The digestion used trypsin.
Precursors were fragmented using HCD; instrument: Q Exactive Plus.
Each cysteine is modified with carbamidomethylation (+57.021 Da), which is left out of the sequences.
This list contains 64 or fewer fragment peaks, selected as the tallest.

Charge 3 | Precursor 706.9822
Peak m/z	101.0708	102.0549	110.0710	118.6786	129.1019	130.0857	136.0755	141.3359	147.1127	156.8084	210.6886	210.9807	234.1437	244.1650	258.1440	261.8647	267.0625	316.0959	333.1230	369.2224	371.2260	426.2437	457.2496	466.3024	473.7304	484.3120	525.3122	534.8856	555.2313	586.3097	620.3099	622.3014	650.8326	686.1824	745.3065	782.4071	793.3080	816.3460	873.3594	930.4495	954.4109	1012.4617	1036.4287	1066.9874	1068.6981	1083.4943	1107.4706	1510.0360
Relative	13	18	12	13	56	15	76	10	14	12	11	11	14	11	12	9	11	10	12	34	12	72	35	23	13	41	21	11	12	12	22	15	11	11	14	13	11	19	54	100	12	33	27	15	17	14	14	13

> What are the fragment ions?
369.2224 → y3 +PPR
426.2437 → y4 +G
525.3122 → y5 +V
782.4071 → y7 +EQ
1012.4617 → y9 +DD
1083.4943 → y10 +A
745.3065 → b6
816.3460 → b7 +A
873.3594 → b8 +G
1036.4287 → b9 +Y
1107.4706 → b10 +A
101.0708 → imm Q
102.0549 → imm E
136.0755 → imm Y

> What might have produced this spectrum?
RDQEESAGYADDEQVGPPR (confidence 0.99)

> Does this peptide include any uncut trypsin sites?
Count: 1. Location: after R1.

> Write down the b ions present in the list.
b6, b7, b8, b9 and b10.

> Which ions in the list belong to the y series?
y3, y4, y5, y7, y9 and y10.

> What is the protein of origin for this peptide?
Uncharacterized protein (MARPO_0028s0049, A0A2R6X9H5), residues 635 to 653.